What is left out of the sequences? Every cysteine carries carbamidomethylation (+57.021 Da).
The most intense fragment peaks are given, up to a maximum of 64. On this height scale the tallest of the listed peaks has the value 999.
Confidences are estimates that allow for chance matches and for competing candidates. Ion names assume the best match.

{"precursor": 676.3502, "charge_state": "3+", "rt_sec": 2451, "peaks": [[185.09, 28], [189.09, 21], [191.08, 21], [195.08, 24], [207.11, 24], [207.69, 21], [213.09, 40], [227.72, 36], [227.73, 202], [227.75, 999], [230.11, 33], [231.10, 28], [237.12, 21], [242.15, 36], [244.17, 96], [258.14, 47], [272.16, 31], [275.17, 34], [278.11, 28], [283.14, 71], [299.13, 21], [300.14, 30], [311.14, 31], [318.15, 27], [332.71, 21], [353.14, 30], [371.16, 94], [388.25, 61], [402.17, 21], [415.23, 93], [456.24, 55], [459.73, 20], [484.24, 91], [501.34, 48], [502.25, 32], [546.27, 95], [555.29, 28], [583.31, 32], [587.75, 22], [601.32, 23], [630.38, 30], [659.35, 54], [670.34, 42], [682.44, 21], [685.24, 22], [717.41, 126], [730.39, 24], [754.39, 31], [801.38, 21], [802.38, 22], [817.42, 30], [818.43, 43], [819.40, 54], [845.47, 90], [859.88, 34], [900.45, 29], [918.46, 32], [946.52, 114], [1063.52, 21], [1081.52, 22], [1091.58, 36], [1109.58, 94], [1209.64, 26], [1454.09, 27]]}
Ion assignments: 275.17 y2, 388.25 y3, 501.34 y4, 630.38 y5, 717.41 y6, 845.47 y7, 946.52 y8, 1109.58 y9, 555.29 y9(2+), 670.34 y11(2+), 231.10 b2, 502.25 b5, 601.32 b6, 918.46 b9, 1081.52 b10, 258.14 y2-NH3, 1091.58 y9-H2O, 754.39 y13-H2O(2+), 213.09 b2-H2O, 371.16 b4-H2O, 484.24 b5-H2O, 583.31 b6-H2O, 801.38 b8-H2O, 900.45 b9-H2O, 1063.52 b10-H2O, 272.16 int(TGI), 300.14 int(VSM-H2O), 318.15 int(VSM)
Best hit: ETTGIVSMVYTQSEILQK (confidence 0.99)
Modified residues: none
Molecular formula: C88H147N21O31S
Calculated monoisotopic mass: 2026.0293 Da
Share of listed intensity explained: 35%
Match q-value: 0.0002
Residues whose order the peaks leave open: E1-T2, T3-I5, M8-V9, Q17-K18

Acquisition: Proteins were proteolysed with trypsin. Fragmentation | HCD.